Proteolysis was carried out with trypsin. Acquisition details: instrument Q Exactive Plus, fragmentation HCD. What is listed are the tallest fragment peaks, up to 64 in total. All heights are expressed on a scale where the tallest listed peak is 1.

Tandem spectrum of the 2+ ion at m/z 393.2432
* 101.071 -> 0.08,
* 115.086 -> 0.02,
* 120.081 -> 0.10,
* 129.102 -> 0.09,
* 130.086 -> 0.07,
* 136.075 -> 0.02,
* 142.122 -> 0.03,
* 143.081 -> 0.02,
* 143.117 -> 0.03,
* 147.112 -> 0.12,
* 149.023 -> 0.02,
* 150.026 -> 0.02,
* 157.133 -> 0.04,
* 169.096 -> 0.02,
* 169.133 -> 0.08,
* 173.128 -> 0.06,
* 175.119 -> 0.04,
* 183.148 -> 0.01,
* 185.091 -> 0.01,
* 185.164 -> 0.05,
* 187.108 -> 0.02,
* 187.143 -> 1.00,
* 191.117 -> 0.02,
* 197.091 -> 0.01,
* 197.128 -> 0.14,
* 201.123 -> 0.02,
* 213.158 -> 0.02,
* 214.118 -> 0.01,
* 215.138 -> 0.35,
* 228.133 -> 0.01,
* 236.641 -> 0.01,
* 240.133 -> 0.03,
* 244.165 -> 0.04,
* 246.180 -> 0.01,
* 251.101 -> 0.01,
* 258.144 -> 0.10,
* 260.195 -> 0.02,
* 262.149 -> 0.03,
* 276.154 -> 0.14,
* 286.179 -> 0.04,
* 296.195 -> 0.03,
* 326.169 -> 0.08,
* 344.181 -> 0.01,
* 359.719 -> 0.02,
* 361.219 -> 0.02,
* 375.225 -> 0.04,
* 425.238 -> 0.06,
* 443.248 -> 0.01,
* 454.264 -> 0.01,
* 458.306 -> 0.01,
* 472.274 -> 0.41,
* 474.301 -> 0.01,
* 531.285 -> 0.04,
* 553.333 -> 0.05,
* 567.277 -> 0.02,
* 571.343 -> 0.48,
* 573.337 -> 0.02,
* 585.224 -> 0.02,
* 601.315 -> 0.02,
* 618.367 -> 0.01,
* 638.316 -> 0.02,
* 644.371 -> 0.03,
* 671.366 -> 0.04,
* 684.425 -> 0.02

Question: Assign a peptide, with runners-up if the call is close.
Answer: TIVPVEK (99%)

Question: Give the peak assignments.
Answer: 187.143 a2, 571.343 y5, 472.274 y4, 215.138 b2, 276.154 y2, 197.128 b2-18, 147.112 y1, 258.144 y2-18, 129.102 y1-18, 326.169 int PVE, 130.086 y1-17, 425.238 int VPVE, 185.164 int IV-28, 553.333 y5-18, 375.225 y3, 296.195 b3-18, 684.425 y6, 213.158 int IV, 454.264 y4-18, 236.641 y4^2

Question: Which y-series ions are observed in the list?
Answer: y1, y2, y3, y4, y5 and y6.

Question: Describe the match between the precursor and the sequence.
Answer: Calculated m/z: 393.2420; error: +3.0 ppm.

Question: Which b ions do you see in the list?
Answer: b2.